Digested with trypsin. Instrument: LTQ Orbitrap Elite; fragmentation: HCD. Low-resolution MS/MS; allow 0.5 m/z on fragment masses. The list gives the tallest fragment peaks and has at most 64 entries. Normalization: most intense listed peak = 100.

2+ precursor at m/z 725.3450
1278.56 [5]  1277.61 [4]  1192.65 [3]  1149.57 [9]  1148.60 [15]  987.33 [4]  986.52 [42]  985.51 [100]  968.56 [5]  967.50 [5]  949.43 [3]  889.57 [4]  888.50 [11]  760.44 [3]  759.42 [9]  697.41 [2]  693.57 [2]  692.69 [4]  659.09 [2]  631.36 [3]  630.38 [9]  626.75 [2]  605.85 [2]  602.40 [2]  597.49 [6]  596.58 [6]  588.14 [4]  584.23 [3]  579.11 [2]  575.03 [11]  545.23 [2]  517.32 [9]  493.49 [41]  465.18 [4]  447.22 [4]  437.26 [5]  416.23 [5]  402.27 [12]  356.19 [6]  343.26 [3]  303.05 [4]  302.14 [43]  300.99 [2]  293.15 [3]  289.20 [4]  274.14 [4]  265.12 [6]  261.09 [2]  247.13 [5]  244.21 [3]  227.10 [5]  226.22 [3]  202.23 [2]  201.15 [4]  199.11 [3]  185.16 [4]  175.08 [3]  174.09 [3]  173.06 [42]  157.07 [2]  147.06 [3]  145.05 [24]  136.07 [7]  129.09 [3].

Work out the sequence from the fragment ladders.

With a charge of 2+, the precursor at m/z 725.3450 amounts to 1448.675 Da as a neutral molecule.

From the C-terminus, the y series, with water plus one proton (19.018) as its origin:
y1 175.08: +156.06 = R
y2 289.20: +114.12 = N
y3 402.27: +113.07 = L/I
y4 517.32: +115.05 = D
y5 630.38: +113.06 = L/I
y6 759.42: +129.04 = E
y7 888.50: +129.08 = E
y8 985.51: +97.01 = P
y9 1148.60: +163.09 = Y
y10 1277.61: +129.01 = E
Gap between the last y ion and the whole peptide (MH+): 172.07 = maybe A + T, or D + G; order not shown

b series, N-terminal residue first, counted from a proton (1.007):
b2 173.06: +172.05 = maybe A + T, or D + G; order not shown
b3 302.14: +129.08 = E
b4 465.18: +163.04 = Y

Sequence with mass gaps: {172.05}EYPEELDLNR. Any L could be I.

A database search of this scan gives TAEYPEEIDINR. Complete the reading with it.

172.05: TA, 172.085 by calculation
Total: 1448.678 Da calculated, 1448.675 Da from the precursor.

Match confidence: 99%
Ions assigned: 136.07 = imm Y | 145.05 = a2 | 157.07 = y1-H2O | 173.06 = b2 | 175.08 = y1 | 274.14 = a3 | 289.20 = y2 | 302.14 = b3 | 402.27 = y3 | 437.26 = a4 | 447.22 = b4-H2O | 465.18 = b4 | 493.49 = y8++ | 517.32 = y4 | 545.23 = b5-NH3 | 575.03 = y9++ | 630.38 = y5 | 631.36 = y5 13C | 759.42 = y6 | 760.44 = y6 13C | 888.50 = y7 | 889.57 = y7 13C | 967.50 = y8-H2O | 968.56 = y8-NH3 | 985.51 = y8 | 986.52 = y8 13C | 1148.60 = y9 | 1149.57 = y9 13C | 1277.61 = y10